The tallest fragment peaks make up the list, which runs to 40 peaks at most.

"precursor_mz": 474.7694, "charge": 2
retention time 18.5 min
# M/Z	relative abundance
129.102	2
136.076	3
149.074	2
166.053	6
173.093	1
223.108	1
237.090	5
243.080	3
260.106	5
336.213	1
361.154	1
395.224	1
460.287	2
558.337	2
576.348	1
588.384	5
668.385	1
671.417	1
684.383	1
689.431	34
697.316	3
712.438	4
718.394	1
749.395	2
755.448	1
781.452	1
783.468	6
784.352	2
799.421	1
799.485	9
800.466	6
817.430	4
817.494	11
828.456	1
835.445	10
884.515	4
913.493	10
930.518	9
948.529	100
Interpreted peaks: 460.287 = y4 | 588.384 = y5 +K | 689.431 = y6 +T | 817.494 = y7 +Q | 260.106 = b2 +MQ | 361.154 = b3 +T | 817.430 = b7 | 671.417 = y6-H2O | 336.213 = y6-H2O++ | 799.485 = y7-H2O | 800.466 = y7-NH3 | 243.080 = b2-NH3 | 799.421 = b7-H2O | 948.529 = precursor
Suggested sequence: MQTKRTAL
Posterior probability: 99%
Mods: none | Calculated mass: 947.5222 Da | Error: +2.1 ppm | Explained intensity: 69% | Bond coverage: 5 of 7 | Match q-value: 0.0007 | Protein's organism: Homo sapiens | Residues the ladder does not order: R5-A7

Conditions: The sample material stems from Homo sapiens. Frozen tumour tissue was homogenised and lysed in CHAPS. MHC I complexes were immunoprecipitated with W6/32, eluted with acid and peptides desalted on C18 stage tips. Runs used a nanoLC Aurora 25 cm C18 column with a 106 min gradient on an Orbitrap Ascend in DDA mode. Experimental condition: material: primary tumor tissue (colon); clinical group: colorectal adenocarcinoma; extract: HLA class I peptides (W6/32 immunoprecipitation). Take into account that no protease digestion was applied to these peptides. MS used: Orbitrap Ascend.